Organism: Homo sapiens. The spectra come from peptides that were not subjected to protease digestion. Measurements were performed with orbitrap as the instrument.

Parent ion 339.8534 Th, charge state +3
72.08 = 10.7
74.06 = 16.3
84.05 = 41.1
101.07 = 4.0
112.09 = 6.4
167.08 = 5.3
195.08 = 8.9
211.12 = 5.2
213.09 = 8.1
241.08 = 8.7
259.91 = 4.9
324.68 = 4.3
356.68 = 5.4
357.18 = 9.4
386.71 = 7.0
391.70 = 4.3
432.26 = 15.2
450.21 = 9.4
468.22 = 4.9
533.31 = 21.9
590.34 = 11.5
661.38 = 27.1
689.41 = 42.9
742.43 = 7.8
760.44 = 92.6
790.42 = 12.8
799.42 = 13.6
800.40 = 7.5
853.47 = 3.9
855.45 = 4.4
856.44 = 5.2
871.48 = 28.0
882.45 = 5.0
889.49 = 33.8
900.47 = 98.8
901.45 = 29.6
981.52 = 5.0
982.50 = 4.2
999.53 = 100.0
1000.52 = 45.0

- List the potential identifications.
  QEARTGRTV
Certainty: 0.99

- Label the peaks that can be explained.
  72.08 (Imm-V); 74.06 (Imm-T); 84.05 (Imm-E-H2O); 101.07 (a1); 112.09 (Imm-R-NH3); 241.08 (b2-NH3); 391.70 (b7-NH3^2); 432.26 (y4); 468.22 (b4-NH3); 533.31 (y5); 689.41 (y6); 742.43 (y7-H2O); 760.44 (y7); 799.42 (b7); 871.48 (y8-H2O); 882.45 (b8-H2O); 889.49 (y8); 900.47 (b8)